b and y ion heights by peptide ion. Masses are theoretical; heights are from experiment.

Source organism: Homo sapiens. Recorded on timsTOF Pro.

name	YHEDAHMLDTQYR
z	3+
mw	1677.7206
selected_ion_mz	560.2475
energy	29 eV
301.130 [0.621] (b2)
338.182 [0.561] (y2)
377.151 [0.909] (b6++)
430.172 [0.151] (b3)
466.241 [0.500] (y3)
532.253 [0.394] (y8++)
545.199 [0.394] (b4)
567.289 [0.333] (y4)
567.772 [0.424] (y9++)
616.236 [0.849] (b5)
625.285 [0.879] (y10++)
682.315 [0.151] (y5)
689.806 [1.000] (y11++)
753.295 [0.576] (b6)
795.400 [0.803] (y6)
926.440 [0.197] (y7)
1249.563 [0.167] (y10)
//

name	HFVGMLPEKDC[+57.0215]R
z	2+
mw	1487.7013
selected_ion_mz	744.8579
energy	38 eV
285.135 [0.974] (b2)
335.150 [0.963] (y2)
384.203 [0.317] (b3)
441.224 [0.220] (b4)
450.177 [0.115] (y3)
572.265 [0.404] (b5)
578.271 [0.234] (y4)
685.349 [0.292] (b6)
707.314 [0.055] (y5)
804.367 [1.000] (y6)
911.444 [0.083] (b8)
917.451 [0.314] (y7)
1039.539 [0.026] (b9)
1048.491 [0.146] (y8)
1105.513 [0.407] (y9)
1154.566 [0.144] (b10)
1204.581 [0.419] (y10)
1351.650 [0.115] (y11)
//

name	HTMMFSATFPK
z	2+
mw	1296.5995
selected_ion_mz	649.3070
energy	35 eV
239.114 [0.376] (b2)
244.166 [1.000] (y2)
370.154 [0.420] (b3)
391.234 [0.376] (y3)
492.282 [0.395] (y4)
501.195 [0.630] (b4)
563.319 [0.471] (y5)
648.263 [0.306] (b5)
650.351 [0.644] (y6)
735.295 [0.382] (b6)
797.419 [0.153] (y7)
806.332 [0.261] (b7)
907.380 [0.191] (b8)
928.460 [0.140] (y8)
1054.448 [0.064] (b9)
1059.500 [0.592] (y9)
1160.548 [0.280] (y10)
//

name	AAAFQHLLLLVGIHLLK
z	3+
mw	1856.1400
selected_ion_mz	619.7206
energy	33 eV
214.119 [0.303] (b3)
260.197 [0.199] (y2)
312.216 [0.322] (y5++)
313.656 [0.393] (b6++)
340.726 [0.237] (y6++)
370.198 [0.479] (b7++)
373.281 [0.166] (y3)
390.261 [0.303] (y7++)
426.740 [0.180] (b8++)
489.246 [0.190] (b5)
510.340 [0.403] (y4)
623.424 [0.133] (y5)
626.305 [0.280] (b6)
680.445 [1.000] (y6)
684.958 [0.365] (y12++)
739.389 [0.431] (b7)
748.987 [0.104] (y13++)
779.514 [0.464] (y7)
822.522 [0.204] (y14++)
852.473 [0.251] (b8)
856.025 [0.218] (b16++)
858.040 [0.133] (y15++)
892.598 [0.303] (y8)
893.559 [0.417] (y16++)
965.557 [0.194] (b9)
1005.682 [0.313] (y9)
1078.641 [0.100] (b10)
1118.766 [0.057] (y10)
1231.850 [0.052] (y11)
//

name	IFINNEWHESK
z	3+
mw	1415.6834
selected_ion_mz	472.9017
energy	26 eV
234.145 [0.420] (y2)
261.160 [0.277] (b2)
363.187 [0.370] (y3)
465.209 [0.353] (y7++)
488.287 [0.084] (b4)
500.246 [1.000] (y4)
522.231 [0.580] (y8++)
578.773 [0.714] (y9++)
635.796 [0.529] (b10++)
652.307 [0.504] (y10++)
686.326 [0.513] (y5)
815.368 [0.244] (y6)
929.411 [0.210] (y7)
1043.454 [0.395] (y8)
//

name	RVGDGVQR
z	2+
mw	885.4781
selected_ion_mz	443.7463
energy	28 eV
313.198 [0.459] (b3)
402.246 [0.108] (y3)
428.225 [0.838] (b4)
459.267 [0.522] (y4)
485.247 [0.766] (b5)
574.294 [0.532] (y5)
584.315 [0.604] (b6)
631.316 [0.613] (y6)
712.374 [0.306] (b7)
730.384 [1.000] (y7)
//

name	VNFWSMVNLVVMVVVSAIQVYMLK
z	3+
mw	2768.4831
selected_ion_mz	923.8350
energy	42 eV
214.119 [0.804] (b2)
260.197 [0.759] (y2)
361.187 [0.575] (b3)
391.237 [0.149] (y3)
547.266 [0.586] (b4)
554.301 [0.276] (y4)
576.328 [0.506] (y10++)
781.428 [0.598] (y6)
864.407 [0.276] (b7)
894.512 [0.896] (y7)
965.549 [0.632] (y8)
978.450 [0.310] (b8)
1052.581 [1.000] (y9)
1091.534 [0.276] (b9)
1151.649 [0.115] (y10)
1250.718 [0.115] (y11)
1349.786 [0.655] (y12)
//

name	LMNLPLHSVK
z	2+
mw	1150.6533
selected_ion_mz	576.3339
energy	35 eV
245.132 [0.259] (b2)
333.213 [0.122] (y3)
359.175 [0.955] (b3)
470.272 [0.769] (y4)
472.259 [0.063] (b4)
583.356 [0.325] (y5)
680.409 [1.000] (y6)
793.493 [0.088] (y7)
906.487 [0.034] (b8)
907.536 [0.362] (y8)
1038.576 [0.077] (y9)
//

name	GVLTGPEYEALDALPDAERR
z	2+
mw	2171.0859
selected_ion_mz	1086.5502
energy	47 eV
331.220 [0.785] (y2)
531.300 [1.000] (y4)
646.327 [0.169] (y5)
654.346 [0.769] (b7)
743.379 [0.400] (y6)
927.501 [0.169] (y8)
1245.600 [0.323] (b12)
//

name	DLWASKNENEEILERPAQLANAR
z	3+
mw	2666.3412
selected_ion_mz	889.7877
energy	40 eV
229.118 [0.743] (b2)
415.198 [0.330] (b3)
472.727 [0.468] (b8++)
486.235 [0.349] (b4)
498.789 [0.514] (y9++)
573.267 [0.110] (b5)
672.379 [0.092] (y6)
676.394 [0.459] (y12++)
701.362 [0.092] (b6)
740.915 [1.000] (y13++)
840.469 [0.220] (y8)
914.447 [0.119] (b15++)
944.447 [0.193] (b8)
984.001 [0.587] (y17++)
998.492 [0.504] (b17++)
1048.048 [0.092] (y18++)
1091.564 [0.587] (y19++)
1119.063 [0.248] (b19++)
1127.083 [0.477] (y20++)
1220.122 [0.092] (y21++)
//

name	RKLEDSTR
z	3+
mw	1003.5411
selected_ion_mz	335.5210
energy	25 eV
285.203 [0.314] (b2)
363.199 [1.000] (y3)
398.287 [0.397] (b3)
478.226 [0.479] (y4)
527.330 [0.231] (b4)
607.268 [0.372] (y5)
720.352 [0.669] (y6)
//

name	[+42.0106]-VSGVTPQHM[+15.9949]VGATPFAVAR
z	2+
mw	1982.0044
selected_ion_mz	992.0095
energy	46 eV
229.118 [0.386] (b2)
246.156 [0.370] (y2)
286.140 [0.220] (b3)
345.224 [0.205] (y3)
385.208 [1.000] (b4)
416.262 [0.339] (y4)
1598.811 [0.433] (y15)
//